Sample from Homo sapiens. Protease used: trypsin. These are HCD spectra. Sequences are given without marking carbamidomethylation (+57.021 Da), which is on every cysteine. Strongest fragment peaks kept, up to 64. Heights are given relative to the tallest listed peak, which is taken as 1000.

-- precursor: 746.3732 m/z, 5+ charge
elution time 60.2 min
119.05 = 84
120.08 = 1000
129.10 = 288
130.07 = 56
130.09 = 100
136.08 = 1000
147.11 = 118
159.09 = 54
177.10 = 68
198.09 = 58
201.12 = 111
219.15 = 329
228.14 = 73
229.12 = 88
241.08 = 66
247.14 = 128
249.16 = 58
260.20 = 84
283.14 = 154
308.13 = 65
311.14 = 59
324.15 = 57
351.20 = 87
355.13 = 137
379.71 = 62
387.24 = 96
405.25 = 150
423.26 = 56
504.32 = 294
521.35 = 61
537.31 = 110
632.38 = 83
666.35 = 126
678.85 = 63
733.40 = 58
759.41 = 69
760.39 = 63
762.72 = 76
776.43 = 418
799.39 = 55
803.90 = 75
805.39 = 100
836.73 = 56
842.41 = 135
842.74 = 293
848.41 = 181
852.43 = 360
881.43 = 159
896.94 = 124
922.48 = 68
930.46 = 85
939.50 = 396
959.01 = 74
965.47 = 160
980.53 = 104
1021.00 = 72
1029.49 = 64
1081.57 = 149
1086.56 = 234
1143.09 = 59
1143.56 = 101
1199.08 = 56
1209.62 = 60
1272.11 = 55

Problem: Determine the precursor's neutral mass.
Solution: 3726.830 Da; that is (m/z − 1.00728) times 5.

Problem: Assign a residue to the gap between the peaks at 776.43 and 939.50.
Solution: A residue mass of 163.06, that of tyrosine (Y), matches the observed gap of 163.07.

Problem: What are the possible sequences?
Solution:
* KYIVQSGYFVEENLQHWSYFQTKWENYLK 99%

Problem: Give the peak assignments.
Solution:
ion	m/z
imm(F)	120.08
y1-H2O	129.10
y1-NH3	130.09
imm(Y)	136.08
y1	147.11
imm(W)	159.09
internal-VE-CO	201.12
internal-FV-CO	219.15
internal-VQ	228.14
internal-VE	229.12
internal-FV	247.14
y2	260.20
internal-YF-CO	283.14
internal-SGY	308.13
internal-YF	311.14
internal-HW	324.15
b6-H2O^2+	351.20
b7-H2O^2+	379.71
b3-H2O	387.24
b3	405.25
y3	423.26
b4	504.32
y4	537.31
b5	632.38
y5	666.35
y10^2+	678.85
b7-NH3	759.41
y11^2+	760.39
b7	776.43
y12^2+	803.90
y18^3+	805.39
y19^3+	848.41
y6	852.43
y20^3+	881.43
y13^2+	896.94
b8-NH3	922.48
y21^3+	930.46
b8	939.50
y14^2+	965.47
y7	980.53
y15-NH3^2+	1021.00
y8	1081.57
b9	1086.56
y18-NH3^2+	1199.08
y9	1209.62
y19^2+	1272.11

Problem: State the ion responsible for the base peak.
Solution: The ion imm(F) accounts for m/z 120.08: the immonium ion of phenylalanine.

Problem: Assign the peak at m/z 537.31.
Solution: The ion observed at m/z 537.31 is y4. It represents the last 4 residues (NYLK), charge 1+.